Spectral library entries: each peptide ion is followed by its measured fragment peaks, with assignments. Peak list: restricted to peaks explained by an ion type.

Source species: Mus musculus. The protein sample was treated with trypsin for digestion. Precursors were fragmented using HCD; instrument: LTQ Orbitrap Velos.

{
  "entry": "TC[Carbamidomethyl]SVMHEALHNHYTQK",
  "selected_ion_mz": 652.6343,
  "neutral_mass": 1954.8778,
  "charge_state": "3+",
  "productMz": [136.08,147.11,234.09,257.16,258.15,262.09,320.14,329.13,331.11,338.15,347.14,349.12,368.17,376.22,402.18,415.17,430.17,451.23,455.21,469.18,539.28,676.35,790.39,910.41,927.45,1111.57],
  "relInt": [37,52,40,46,57,100,34,36,62,30,26,47,21,78,21,36,25,31,30,33,53,48,40,21,41,40],
  "ann": ["imm. Y","y1","a2","y2-18","y2-17","b2","internal-HEA-18","internal-C[Carbamidomethyl]SV-18","b3-18","internal-HEA","internal-C[Carbamidomethyl]SV","b3","internal-VMH","y3","internal-HYT","internal-NHY","b4-18","internal-HEAL","internal-SVMH","internal-MHEA","y4","y5","y6","y7-17","y7","y9"]
}
Est. probability: 0.99